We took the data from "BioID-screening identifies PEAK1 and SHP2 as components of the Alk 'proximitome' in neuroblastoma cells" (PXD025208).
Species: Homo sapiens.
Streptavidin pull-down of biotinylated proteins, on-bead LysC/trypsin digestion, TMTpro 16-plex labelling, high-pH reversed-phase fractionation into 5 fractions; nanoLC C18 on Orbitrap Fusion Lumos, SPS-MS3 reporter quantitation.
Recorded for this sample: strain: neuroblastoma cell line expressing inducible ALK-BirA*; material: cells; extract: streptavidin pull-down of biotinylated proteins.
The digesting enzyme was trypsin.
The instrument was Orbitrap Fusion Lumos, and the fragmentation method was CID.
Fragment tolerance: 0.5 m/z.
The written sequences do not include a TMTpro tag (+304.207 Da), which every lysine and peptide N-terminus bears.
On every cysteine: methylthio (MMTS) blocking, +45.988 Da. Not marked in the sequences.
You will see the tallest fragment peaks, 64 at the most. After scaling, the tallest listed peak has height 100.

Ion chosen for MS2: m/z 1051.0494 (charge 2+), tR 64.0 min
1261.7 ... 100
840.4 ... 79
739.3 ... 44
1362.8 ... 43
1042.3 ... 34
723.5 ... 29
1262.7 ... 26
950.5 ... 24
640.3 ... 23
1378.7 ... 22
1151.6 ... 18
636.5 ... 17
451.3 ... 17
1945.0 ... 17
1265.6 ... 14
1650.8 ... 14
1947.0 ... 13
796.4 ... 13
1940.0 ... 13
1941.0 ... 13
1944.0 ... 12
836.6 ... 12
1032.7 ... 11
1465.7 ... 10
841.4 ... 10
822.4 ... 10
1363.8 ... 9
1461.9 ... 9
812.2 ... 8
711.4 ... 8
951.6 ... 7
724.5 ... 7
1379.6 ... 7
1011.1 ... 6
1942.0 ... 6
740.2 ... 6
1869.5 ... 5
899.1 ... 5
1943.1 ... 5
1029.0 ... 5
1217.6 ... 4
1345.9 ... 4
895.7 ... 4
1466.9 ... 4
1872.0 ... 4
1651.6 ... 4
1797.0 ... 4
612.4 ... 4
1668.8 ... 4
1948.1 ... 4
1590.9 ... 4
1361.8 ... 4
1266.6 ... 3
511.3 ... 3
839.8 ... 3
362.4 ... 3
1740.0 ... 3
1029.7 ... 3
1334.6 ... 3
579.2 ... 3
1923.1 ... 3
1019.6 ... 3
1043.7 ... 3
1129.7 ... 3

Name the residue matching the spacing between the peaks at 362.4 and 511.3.
A difference of 148.9 is observed; it matches cysteine (C) with methylthio (MMTS) blocking, residue mass 149.0.

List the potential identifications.
GCEVTPDVNISGQK [99%]

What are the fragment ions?
1261.7	y9
840.4	b5
739.3	b4
1362.8	y10
1042.3	p-H2O++
723.5	y4
1262.7	y9 isotope
950.5	y6
640.3	b3
1378.7	b10
1151.6	b8
636.5	y3
451.3	y1
1265.6	b9
1650.8	b13
796.4	y12++
836.6	y5
1465.7	b11
841.4	b5 isotope
822.4	b5-H2O
1363.8	y10 isotope
1461.9	y11
711.4	a4
951.6	y6 isotope
724.5	y4 isotope
1379.6	b10 isotope
740.2	b4 isotope
1466.9	b11 isotope
1651.6	b13 isotope
612.4	a3
1590.9	y12
1361.8	b10-NH3
1266.6	b9 isotope
511.3	b2
362.4	b1
1740.0	y13

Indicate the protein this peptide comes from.
Fermitin family homolog 2 (FERMT2, Q96AC1), residues 425 to 438.

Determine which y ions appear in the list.
y1, y3, y4, y5, y6, y9, y10, y11, y12 and y13.

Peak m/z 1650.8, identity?
The ion at m/z 1650.8 is b13, corresponding to the first 13 residues (GCEVTPDVNISGQ), charge 1+.